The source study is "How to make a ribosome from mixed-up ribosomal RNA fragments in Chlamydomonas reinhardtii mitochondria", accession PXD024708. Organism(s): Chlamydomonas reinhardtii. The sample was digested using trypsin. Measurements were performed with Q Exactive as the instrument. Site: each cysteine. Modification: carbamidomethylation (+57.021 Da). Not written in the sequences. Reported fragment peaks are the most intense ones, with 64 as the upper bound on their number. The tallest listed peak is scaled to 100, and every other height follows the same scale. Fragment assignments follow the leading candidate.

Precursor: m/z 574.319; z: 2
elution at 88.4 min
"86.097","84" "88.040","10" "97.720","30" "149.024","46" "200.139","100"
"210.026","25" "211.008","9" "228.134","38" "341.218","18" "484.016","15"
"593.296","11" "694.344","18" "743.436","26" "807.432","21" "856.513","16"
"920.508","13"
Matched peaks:
593.296	y5
694.344	y6 +T
807.432	y7 +L
920.508	y8 +L
228.134	b2 +NL
341.218	b3 +L
856.513	y8-CH4SO
200.139	a2
86.097	imm. L/I
Putative peptide: NLLLTEM(+15.99)GLK
How sure: 65%
Observed mass: 1146.623 Da